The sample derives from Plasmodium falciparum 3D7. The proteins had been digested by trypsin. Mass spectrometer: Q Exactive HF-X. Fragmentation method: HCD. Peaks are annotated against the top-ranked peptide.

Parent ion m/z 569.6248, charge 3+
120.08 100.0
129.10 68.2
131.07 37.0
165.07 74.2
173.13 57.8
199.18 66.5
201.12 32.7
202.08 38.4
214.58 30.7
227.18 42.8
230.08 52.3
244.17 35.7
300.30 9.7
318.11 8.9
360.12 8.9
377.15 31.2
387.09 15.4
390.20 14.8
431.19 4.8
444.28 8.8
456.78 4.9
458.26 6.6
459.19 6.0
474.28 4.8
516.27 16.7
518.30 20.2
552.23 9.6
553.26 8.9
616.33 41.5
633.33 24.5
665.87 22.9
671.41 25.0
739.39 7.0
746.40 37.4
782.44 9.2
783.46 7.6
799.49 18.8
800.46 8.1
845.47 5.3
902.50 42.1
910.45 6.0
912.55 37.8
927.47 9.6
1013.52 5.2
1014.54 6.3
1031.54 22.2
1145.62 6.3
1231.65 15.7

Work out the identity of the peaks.
m/z 120.08: immonium F
m/z 129.10: y1-H2O
m/z 173.13: int(SL-CO)
m/z 201.12: int(SL)
m/z 202.08: a2
m/z 230.08: b2
m/z 360.12: b3-NH3
m/z 377.15: b3
m/z 390.20: y3
m/z 459.19: b4-NH3
m/z 516.27: y9^2+
m/z 518.30: y4
m/z 616.33: y11^2+
m/z 633.33: y5
m/z 665.87: y12^2+
m/z 739.39: y13^2+
m/z 746.40: y6
m/z 845.47: y7
m/z 902.50: y8
m/z 1013.52: y9-H2O
m/z 1031.54: y9
m/z 1231.65: y11

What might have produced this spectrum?
* NDFVSLEGVLDKNEK	0.99

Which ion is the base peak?
m/z 120.08 is assigned as immonium F, that is, the immonium ion of phenylalanine.

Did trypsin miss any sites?
The enzyme failed to cut after K12, giving a count of 1.